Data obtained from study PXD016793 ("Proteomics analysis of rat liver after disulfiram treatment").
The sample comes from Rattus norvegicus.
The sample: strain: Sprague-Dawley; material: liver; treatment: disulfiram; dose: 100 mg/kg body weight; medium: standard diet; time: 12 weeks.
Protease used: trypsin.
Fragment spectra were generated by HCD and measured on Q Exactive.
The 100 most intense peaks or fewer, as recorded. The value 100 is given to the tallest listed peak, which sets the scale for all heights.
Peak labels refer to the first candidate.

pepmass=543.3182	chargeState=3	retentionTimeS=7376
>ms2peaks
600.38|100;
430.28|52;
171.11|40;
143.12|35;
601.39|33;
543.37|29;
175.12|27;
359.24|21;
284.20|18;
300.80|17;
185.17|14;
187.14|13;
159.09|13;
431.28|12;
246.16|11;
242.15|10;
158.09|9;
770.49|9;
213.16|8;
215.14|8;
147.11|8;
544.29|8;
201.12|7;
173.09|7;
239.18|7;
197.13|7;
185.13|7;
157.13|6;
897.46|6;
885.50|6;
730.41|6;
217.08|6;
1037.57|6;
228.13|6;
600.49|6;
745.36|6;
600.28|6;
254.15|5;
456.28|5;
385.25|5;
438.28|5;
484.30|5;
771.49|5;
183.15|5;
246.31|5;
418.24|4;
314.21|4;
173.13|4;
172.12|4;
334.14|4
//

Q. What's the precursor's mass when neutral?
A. The m/z less the proton mass (1.00728), all multiplied by 3, is 1626.933 Da.

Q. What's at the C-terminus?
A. Arginine (R)

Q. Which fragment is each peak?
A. {"175.12": "y1", "246.16": "y2", "359.24": "y3", "430.28": "y4", "600.38": "y6", "770.49": "y8", "171.11": "b2", "284.20": "b3", "158.09": "y1-NH3", "897.46": "b10-H2O", "143.12": "a2", "157.13": "internal AL-CO", "173.09": "internal TA", "173.13": "internal VT-CO", "185.13": "internal AL", "185.17": "internal LV-CO", "201.12": "internal VT", "213.16": "internal LV", "217.08": "internal TD", "228.13": "internal GIG", "242.15": "internal GLA", "314.21": "internal LVT", "385.25": "internal ALVT", "172.12": "b2 iso1", "431.28": "y4 iso1", "601.39": "y6 iso1"}

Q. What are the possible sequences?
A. VALVTASTDGIGLAIAR
Assignment confidence: 99%

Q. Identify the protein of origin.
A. Dehydrogenase/reductase SDR family member 4 (Dhrs4, Q8VID1), residues 35 to 51.

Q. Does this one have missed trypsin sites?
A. Count: 0.

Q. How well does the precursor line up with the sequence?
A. Theoretical m/z 543.3174; mass error +1.4 ppm.